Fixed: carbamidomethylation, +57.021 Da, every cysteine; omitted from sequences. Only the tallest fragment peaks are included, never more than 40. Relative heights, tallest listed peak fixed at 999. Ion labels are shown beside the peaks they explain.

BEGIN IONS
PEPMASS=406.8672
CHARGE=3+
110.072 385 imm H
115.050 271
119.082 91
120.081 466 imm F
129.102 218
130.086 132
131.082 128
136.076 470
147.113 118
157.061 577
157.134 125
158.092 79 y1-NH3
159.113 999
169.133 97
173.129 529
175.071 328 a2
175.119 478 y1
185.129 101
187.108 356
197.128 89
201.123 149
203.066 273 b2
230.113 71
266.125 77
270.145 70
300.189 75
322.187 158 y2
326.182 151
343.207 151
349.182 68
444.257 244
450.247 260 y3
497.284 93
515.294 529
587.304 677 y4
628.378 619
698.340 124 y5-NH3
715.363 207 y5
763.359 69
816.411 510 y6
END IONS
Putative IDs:
1. SDSLTQHQFR, probability 99%
Calculated mass: 1217.5789 Da | Bond coverage: 7 of 9 | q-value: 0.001

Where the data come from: Organisms in this study: Spodoptera frugiperda and Trichoplusia ni. The sample: strain: Sf21; material: cells; extract: tryptic peptides, high pH reversed-phase prefractionated; method: MaxQuant Andromeda peak list, HCD FTMS. Enzyme: trypsin. Note that fragments of known charge are reported as if singly charged.